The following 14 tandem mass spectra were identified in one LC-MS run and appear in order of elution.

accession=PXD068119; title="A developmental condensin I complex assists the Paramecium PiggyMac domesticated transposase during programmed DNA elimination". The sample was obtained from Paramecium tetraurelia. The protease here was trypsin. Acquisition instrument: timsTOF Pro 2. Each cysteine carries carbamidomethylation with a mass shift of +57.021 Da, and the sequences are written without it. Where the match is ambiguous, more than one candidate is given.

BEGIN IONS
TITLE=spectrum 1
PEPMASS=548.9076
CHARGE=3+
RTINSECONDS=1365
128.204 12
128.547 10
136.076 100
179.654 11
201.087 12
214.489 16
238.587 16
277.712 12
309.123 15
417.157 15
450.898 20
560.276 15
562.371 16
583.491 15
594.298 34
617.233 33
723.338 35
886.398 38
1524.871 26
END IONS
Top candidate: AECQQAAYEYQQR 0.90
Precursor neutral mass: 1643.701 Da
Peak identities:
- imm(Y), 136.076
- b2, 201.087
- internal CQQ, 417.157
- y4, 594.298
- b5, 617.233
- y5, 723.338
- y6, 886.398

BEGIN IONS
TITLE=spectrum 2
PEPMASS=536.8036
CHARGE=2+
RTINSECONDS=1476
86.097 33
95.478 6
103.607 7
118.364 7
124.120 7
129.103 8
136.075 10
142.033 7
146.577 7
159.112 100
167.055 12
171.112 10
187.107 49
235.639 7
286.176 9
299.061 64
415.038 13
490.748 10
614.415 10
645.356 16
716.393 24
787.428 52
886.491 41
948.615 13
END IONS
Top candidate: SVVAANAAIEK 0.90
Precursor neutral mass: 1071.593 Da
Peak identities:
- imm(L/I), 86.097
- y1-H2O, 129.103
- a2, 159.112
- internal VA, 171.112
- b2, 187.107
- b3, 286.176
- y6, 645.356
- y7, 716.393
- y8, 787.428
- y9, 886.491

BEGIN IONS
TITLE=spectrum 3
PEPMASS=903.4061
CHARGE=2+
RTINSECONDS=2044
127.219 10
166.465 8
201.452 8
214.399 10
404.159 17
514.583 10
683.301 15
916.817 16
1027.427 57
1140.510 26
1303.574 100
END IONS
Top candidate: ATCAVYLTQDSCTTSK 0.90
Precursor neutral mass: 1804.798 Da
Peak identities:
- b4, 404.159
- y6, 683.301
- y9, 1027.427
- y10, 1140.510
- y11, 1303.574

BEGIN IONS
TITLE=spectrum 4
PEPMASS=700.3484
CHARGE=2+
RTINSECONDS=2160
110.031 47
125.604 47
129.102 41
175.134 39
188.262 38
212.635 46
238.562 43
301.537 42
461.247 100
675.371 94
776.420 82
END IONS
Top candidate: LAEM[+15.9949]YTTLQASR 0.90
Precursor neutral mass: 1398.682 Da
Peak identities:
- y4, 461.247
- y6, 675.371
- y7, 776.420

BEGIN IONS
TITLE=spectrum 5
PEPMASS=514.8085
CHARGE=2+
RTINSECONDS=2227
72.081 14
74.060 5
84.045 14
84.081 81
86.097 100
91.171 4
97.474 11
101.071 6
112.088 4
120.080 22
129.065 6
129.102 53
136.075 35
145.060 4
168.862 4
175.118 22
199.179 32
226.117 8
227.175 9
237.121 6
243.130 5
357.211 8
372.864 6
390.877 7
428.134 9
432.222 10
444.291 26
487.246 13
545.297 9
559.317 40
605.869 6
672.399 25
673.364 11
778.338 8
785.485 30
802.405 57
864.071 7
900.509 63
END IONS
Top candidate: KDLIDVAVR 0.99
Precursor neutral mass: 1027.602 Da
Peak identities:
- imm(V), 72.081
- imm(K-NH3), 84.081
- imm(L/I), 86.097
- imm(R-NH3), 112.088
- y1, 175.118
- internal LI-CO, 199.179
- b2-H2O, 226.117
- internal LI, 227.175
- b3, 357.211
- y4, 444.291
- y5, 559.317
- y6, 672.399
- y7, 785.485
- y8, 900.509

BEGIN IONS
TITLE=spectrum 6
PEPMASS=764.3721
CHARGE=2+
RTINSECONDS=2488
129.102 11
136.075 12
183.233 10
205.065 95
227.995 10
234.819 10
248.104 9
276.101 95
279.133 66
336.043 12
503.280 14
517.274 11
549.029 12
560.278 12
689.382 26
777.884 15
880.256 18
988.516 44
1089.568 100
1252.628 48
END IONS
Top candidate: M[+15.9949]GAYTGEISVEQVK 0.90
Protein match: Triosephosphate isomerase (GSPATT00028925001, A0BH73); Residues: 71-84; Precursor neutral mass: 1526.730 Da
Peak identities:
- y1-H2O, 129.102
- imm(Y), 136.075
- b2, 205.065
- a3, 248.104
- b3, 276.101
- y4, 503.280
- y6, 689.382
- y9, 988.516
- y10, 1089.568
- y11, 1252.628

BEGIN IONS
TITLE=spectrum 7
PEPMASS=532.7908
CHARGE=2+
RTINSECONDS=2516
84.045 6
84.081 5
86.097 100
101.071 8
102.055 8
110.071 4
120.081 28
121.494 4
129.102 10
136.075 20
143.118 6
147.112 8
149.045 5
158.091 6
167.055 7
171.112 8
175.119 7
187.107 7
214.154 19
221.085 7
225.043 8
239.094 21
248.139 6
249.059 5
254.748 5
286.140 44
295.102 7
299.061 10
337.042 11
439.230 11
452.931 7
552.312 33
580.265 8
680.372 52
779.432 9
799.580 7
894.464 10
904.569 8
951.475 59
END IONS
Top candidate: LGDVQLTYR 0.99
Protein match: Succinate dehydrogenase [ubiquinone] flavoprotein subunit, mitochondrial (GSPATT00003663001, A0E681); Residues: 589-597; Precursor neutral mass: 1063.567 Da
Peak identities:
- imm(Q-NH3), 84.045
- imm(L/I), 86.097
- imm(Q), 101.071
- imm(Y), 136.075
- a2, 143.118
- y1-NH3, 158.091
- b2, 171.112
- y1, 175.119
- b3, 286.140
- y3, 439.230
- y4, 552.312
- y5, 680.372
- y6, 779.432
- y7, 894.464
- y8, 951.475

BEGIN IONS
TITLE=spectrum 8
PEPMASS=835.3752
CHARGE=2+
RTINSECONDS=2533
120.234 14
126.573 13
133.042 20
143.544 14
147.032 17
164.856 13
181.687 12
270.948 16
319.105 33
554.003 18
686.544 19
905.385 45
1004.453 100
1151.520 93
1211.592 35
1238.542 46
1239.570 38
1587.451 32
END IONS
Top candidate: TGCLSFVCANQQER 0.90
Precursor neutral mass: 1668.736 Da
Peak identities:
- imm(C(cam)), 133.042
- b3, 319.105
- y7, 905.385
- y8, 1004.453
- y9, 1151.520

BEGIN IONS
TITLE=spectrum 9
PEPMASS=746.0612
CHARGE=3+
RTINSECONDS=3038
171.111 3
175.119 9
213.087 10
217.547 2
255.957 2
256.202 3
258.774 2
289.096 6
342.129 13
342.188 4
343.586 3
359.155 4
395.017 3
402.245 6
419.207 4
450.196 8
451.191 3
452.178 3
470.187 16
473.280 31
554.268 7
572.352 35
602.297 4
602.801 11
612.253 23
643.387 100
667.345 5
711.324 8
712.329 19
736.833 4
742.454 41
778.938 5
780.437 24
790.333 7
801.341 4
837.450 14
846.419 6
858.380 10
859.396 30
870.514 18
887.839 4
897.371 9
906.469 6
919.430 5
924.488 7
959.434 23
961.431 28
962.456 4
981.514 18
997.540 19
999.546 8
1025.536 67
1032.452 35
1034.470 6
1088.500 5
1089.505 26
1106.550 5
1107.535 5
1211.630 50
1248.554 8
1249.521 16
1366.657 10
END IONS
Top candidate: ANRPDLLGSTPDEQVAVAQVR 0.99
Protein match: glutathione transferase (GSPATT00028556001, A0BG54); Residues: 82-102; Precursor neutral mass: 2235.162 Da
Peak identities:
- internal LG, 171.111
- y1, 175.119
- internal PD, 213.087
- internal PDE, 342.129
- b3, 342.188
- y3, 402.245
- internal PDEQ, 470.187
- y4, 473.280
- b5, 554.268
- y5, 572.352
- y6, 643.387
- b6, 667.345
- y7, 742.454
- b7, 780.437
- b8, 837.450
- y8, 870.514
- b9-H2O, 906.469
- b9, 924.488
- a10, 997.540
- y9, 999.546
- b10, 1025.536
- y11, 1211.630
- b13, 1366.657

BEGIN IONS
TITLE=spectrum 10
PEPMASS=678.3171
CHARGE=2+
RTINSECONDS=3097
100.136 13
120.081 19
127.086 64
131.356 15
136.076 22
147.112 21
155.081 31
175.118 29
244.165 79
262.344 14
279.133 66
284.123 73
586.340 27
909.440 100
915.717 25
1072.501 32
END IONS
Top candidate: GPEYFNEFQPK 0.99
Protein match: Uncharacterized protein (GSPATT00016352001, A0DEQ9); Residues: 616-626; Precursor neutral mass: 1354.620 Da
Peak identities:
- imm(F), 120.081
- a2, 127.086
- imm(Y), 136.076
- y1, 147.112
- b2, 155.081
- y2, 244.165
- b3, 284.123
- y7, 909.440
- y8, 1072.501

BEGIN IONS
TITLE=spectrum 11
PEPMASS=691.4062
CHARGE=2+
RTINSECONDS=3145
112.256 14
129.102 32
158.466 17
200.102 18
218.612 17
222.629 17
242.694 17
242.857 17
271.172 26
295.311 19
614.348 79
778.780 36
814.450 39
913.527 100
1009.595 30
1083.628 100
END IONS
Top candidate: AAGVGIVVTPEQIK 0.90
Precursor neutral mass: 1380.798 Da
Peak identities:
- y1-H2O, 129.102
- b3, 200.102
- y5, 614.348
- y8, 913.527
- y9-NH3, 1009.595
- y10, 1083.628

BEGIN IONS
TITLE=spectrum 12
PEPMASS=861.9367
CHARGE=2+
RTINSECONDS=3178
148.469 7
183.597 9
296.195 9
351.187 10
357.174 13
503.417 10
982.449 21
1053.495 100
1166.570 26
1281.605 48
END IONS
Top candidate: VTIQDIATNEQTYAR 0.90
Precursor neutral mass: 1721.859 Da
Peak identities:
- b3-H2O, 296.195
- y8, 982.449
- y9, 1053.495
- y10, 1166.570
- y11, 1281.605

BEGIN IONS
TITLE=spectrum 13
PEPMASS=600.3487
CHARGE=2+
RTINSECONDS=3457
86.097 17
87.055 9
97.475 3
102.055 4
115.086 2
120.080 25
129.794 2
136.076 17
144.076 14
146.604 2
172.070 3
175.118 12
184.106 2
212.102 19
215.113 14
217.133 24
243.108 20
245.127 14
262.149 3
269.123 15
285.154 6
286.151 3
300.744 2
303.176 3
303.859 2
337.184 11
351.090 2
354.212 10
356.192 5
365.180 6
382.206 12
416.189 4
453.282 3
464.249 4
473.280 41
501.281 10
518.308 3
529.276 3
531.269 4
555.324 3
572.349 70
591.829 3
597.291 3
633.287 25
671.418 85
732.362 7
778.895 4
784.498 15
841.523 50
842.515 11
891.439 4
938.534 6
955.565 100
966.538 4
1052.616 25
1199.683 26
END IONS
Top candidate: FPNGLVVGIQR 0.99
Precursor neutral mass: 1198.683 Da
Peak identities:
- imm(L/I), 86.097
- imm(N), 87.055
- imm(F), 120.080
- internal NG-CO, 144.076
- internal NG, 172.070
- y1, 175.118
- internal PN-CO, 184.106
- internal PN, 212.102
- a2, 217.133
- b2, 245.127
- internal PNG, 269.123
- internal NGL, 285.154
- y2-NH3, 286.151
- y2, 303.176
- internal PNGL, 382.206
- b4, 416.189
- y4, 473.280
- a5, 501.281
- b5, 529.276
- y5-NH3, 555.324
- y5, 572.349
- parent-NH3++, 591.829
- y6, 671.418
- y7, 784.498
- y8, 841.523
- y9-NH3, 938.534
- y9, 955.565
- y10, 1052.616
- parent, 1199.683

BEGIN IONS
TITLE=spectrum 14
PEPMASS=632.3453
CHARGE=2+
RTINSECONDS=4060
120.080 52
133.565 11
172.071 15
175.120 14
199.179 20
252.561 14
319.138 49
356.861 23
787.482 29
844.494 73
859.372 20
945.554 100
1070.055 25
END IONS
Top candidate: NGFTGPAFIALR 0.90
Precursor neutral mass: 1262.676 Da
Peak identities:
- imm(F), 120.080
- b2, 172.071
- y1, 175.120
- b3, 319.138
- y7, 787.482
- y8, 844.494
- y9, 945.554